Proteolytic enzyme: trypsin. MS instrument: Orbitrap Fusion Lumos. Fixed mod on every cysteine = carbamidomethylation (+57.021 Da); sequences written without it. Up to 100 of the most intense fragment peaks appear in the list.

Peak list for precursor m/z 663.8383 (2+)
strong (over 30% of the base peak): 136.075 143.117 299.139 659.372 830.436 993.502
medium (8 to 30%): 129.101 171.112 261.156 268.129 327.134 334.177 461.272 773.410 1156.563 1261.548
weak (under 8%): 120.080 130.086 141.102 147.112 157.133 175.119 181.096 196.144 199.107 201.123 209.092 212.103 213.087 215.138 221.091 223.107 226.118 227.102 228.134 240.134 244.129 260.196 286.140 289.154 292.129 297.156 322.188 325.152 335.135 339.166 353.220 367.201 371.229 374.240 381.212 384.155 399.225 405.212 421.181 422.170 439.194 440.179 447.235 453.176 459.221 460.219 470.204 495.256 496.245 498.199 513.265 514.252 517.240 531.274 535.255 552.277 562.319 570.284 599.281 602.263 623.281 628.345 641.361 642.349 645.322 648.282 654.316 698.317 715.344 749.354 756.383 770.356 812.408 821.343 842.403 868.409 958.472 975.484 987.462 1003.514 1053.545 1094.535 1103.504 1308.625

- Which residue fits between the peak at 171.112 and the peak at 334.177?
  The gap comes to 163.065. The residue that fits is tyrosine (Y), residue mass 163.063.

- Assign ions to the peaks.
  147.112 y1 +K, 261.156 y2 +N, 374.240 y3 +I, 461.272 y4 +S, 562.319 y5 +T, 659.372 y6 +P, 773.410 y7 +N, 830.436 y8 +G, 993.502 y9 +Y, 1156.563 y10 +Y, 171.112 b2 +GI, 334.177 b3 +Y, 129.101 y1-H2O, 130.086 y1-NH3, 244.129 y2-NH3, 641.361 y6-H2O, 642.349 y6-NH3, 756.383 y7-NH3, 975.484 y9-H2O, 143.117 a2, 181.096 int(PT-H2O), 199.107 int(PT), 201.123 int(SI), 212.103 int(NP), 221.091 int(YG), 228.134 int(IN), 268.129 int(PTS-H2O), 286.140 int(PTS), 299.139 int(YY-CO), 327.134 int(YY), 335.135 int(YGN), 384.155 int(YYG), 399.225 int(PTSI), 498.199 int(YYGN), 513.265 int(PTSIN), 136.075 Y immonium

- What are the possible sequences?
  GIYYGNPTSINK
ID confidence: 99%
Not ruled out: none found

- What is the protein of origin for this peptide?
  Peptidase S1 domain-containing protein (g.14695, A0A1B6FJJ5, Cuerna arida), residues 72 to 83.

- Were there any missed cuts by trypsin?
  No, none.

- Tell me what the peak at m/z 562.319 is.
  m/z 562.319 is labelled y5, which refers to the last 5 residues (TSINK), charge 1+.

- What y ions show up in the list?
  y1, y2, y3, y4, y5, y6, y7, y8, y9 and y10.